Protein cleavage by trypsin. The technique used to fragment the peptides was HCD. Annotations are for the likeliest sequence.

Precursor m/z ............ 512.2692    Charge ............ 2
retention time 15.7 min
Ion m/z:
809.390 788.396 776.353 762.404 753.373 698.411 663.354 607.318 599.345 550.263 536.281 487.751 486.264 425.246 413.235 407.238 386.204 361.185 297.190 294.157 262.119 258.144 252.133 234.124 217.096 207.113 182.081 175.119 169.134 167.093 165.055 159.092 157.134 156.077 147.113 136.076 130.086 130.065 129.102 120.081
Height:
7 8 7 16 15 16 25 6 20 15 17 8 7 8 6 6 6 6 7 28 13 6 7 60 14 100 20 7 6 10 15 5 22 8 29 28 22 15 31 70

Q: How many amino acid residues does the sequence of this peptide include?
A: 8 residues long.

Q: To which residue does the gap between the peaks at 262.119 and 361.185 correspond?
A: The difference is 99.066, which corresponds to valine (V), residue mass 99.068.

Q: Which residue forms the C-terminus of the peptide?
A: K (lysine).

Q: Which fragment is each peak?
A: 147.113 = y1 +K, 550.263 = y4 +M(ox)QQ, 663.354 = y5 +L, 762.404 = y6 +V, 262.119 = b2 +NF, 361.185 = b3 +V, 129.102 = y1-18, 130.086 = y1-17, 258.144 = y2-17, 386.204 = y3-17, 486.264 = y4-64, 599.345 = y5-64, 234.124 = a2, 120.081 = immonium F

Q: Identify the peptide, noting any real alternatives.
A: NFVLM(ox)QQK
How sure: 98%

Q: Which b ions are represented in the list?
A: b2 and b3.